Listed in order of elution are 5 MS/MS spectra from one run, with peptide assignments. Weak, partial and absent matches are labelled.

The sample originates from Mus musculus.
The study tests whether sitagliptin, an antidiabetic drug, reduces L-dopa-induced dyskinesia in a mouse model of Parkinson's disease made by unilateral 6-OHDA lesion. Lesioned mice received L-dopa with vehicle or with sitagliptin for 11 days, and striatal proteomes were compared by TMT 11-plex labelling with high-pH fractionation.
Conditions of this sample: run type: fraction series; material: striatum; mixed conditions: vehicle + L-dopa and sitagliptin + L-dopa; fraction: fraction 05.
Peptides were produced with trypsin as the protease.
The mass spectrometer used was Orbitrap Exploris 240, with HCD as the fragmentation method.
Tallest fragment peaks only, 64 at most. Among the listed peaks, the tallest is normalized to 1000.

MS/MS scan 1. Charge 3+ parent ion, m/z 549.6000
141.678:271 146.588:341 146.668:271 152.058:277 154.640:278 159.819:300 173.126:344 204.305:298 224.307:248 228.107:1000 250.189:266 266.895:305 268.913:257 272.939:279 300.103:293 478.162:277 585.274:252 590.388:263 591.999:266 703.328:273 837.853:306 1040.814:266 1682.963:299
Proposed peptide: (tmt)-EWVLDC(cam)HRM(ox)R
Posterior probability: 50%
Not ruled out: other (confidence 50%)
What each peak is:
585.274	b7(2+)

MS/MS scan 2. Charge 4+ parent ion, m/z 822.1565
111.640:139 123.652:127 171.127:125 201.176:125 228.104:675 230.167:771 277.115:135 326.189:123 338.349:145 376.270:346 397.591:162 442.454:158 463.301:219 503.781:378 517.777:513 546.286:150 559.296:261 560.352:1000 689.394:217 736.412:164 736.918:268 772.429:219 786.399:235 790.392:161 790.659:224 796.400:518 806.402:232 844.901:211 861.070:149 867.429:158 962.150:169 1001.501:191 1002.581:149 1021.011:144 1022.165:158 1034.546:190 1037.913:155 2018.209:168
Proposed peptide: (tmt)-LRC(cam)VFEM(ox)PNENDK(tmt)LNDM(ox)EPSK(tmt)
Posterior probability: 90%
Not ruled out: none
What each peak is:
560.352	y3
230.167	cleaved tag
517.777	b6(2+)
376.270	y1
463.301	y2
772.429	y5-CH4SO
689.394	y4
1001.501	y7-CH4SO
1034.546	b6

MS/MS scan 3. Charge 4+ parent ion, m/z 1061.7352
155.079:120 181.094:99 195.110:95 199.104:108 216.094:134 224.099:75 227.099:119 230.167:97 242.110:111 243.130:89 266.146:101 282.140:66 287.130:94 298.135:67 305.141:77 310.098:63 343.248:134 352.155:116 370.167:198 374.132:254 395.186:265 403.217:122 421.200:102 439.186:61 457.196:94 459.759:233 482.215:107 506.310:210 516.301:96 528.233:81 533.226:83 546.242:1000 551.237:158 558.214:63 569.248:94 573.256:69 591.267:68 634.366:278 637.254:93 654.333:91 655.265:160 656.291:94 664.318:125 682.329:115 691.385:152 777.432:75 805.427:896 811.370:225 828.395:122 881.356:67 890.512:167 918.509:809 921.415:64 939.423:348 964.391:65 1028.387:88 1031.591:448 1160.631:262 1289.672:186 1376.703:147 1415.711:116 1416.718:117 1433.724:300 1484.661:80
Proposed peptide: (tmt)-LYQGNLLEESGPPPESM(ox)PEM(ox)PTTPPAESSIEQPGSQSA
Posterior probability: 90%
Not ruled out: none
What each peak is:
546.242	y6
805.427	b5
918.509	b6
1031.591	b7
1433.724	b11
634.366	b3
395.186	int. PPAE
1160.631	b8
374.132	int. M(ox)PE
506.310	b2
370.167	int. QPGS
1289.672	b9
890.512	a6
655.265	int. PPPESM(ox)
691.385	b4
1376.703	b10
216.094	int. SQ
343.248	b1
155.079	int. GP
227.099	int. PE
1416.718	b11-H2O+i
1415.711	b11-H2O
242.110	int. SGP
199.104	int. PT
482.215	int. PPAES
421.200	int. PPPE
266.146	int. PPA
181.094	int. PT-H2O
230.167	cleaved tag
195.110	int. PP
457.196	int. PGSQS
287.130	y3-H2O
569.248	int. PPAESS
656.291	y7-H2O
243.130	int. LE
528.233	y6-H2O
1484.661	y15
305.141	y3
777.432	a5
224.099	int. SGP-H2O
298.135	int. PAE
558.214	int. PPESM(ox)

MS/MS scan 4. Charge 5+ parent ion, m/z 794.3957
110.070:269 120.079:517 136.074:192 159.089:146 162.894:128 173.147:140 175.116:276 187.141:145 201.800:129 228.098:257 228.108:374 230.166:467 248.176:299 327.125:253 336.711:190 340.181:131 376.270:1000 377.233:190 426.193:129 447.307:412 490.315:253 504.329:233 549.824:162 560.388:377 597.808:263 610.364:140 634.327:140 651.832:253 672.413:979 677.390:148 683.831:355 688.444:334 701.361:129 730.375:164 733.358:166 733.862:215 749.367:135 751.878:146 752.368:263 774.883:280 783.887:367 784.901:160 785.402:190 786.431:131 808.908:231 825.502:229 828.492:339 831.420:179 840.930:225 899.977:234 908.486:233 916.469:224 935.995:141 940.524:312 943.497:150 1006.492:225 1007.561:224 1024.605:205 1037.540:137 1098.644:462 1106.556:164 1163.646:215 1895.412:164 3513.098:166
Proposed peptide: (tmt)-M(ox)MVDK(tmt)DGDVTITNDGATILSMMDVDHQIAK(tmt)
Posterior probability: 60%
Not ruled out: (tmt)-MM(ox)VDK(tmt)DGDVTITNDGATILSMMDVDHQIAK(tmt) (confidence 25%)
Too few site-determining ions to place the modification firmly.
What each peak is under the best match:
376.270	y1
230.166	cleaved tag
447.307	y2
560.388	y3
783.887	b10(2+)
683.831	b8(2+)
688.444	y4
940.524	y6
774.883	b10-H2O(2+)
110.070	imm H
752.368	y11(2+)
597.808	b6(2+)
808.908	y12(2+)
825.502	y5
733.862	b9(2+)+i
831.420	b11-H2O(2+)
733.358	b9(2+)
634.327	y9-H2O(2+)

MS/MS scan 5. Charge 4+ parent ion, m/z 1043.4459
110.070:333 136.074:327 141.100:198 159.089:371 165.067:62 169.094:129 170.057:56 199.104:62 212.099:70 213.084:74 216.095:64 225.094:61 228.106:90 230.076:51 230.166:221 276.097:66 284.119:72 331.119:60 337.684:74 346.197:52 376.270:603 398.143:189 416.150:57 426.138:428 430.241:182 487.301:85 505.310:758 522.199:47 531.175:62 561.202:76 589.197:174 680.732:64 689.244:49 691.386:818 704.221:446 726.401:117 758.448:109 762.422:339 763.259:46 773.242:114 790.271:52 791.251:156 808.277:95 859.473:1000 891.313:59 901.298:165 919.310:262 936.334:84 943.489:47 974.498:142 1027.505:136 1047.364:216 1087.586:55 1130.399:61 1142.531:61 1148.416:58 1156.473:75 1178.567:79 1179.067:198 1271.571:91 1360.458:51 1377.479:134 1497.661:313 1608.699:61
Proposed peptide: (ac)-MDHYDSQQTNDYM(ox)QPEEDWDRDLLLDPAWEK(tmt)
Posterior probability: 99%
Not ruled out: none
What each peak is:
859.473	y5
691.386	y3
505.310	y2
376.270	y1
704.221	b5
426.138	b3
159.089	imm W
762.422	y4
110.070	imm H
136.074	imm Y
919.310	b7
230.166	cleaved tag
1047.364	b8
1179.067	y17(2+)+i
141.100	int. PA-CO
398.143	a3
430.241	y5(2+)
589.197	b4
901.298	b7-H2O
791.251	b6
974.498	y6
1377.479	b11
169.094	int. PA
773.242	b6-H2O
487.301	y2-H2O
1178.567	y17(2+)
561.202	a4
337.684	y3-NH3(2+)
213.084	int. DP
284.119	int. DPA
276.097	int. M(ox)Q
680.732	b11-NH3(2+)
216.095	int. SQ
531.175	int. DHYD
1130.399	b9-H2O
331.119	int. DSQ
891.313	a7
1148.416	b9
416.150	int. DHY
1087.586	y7
346.197	y3(2+)
1360.458	b11-NH3
689.244	b11(2+)
943.489	y13(2+)
763.259	a6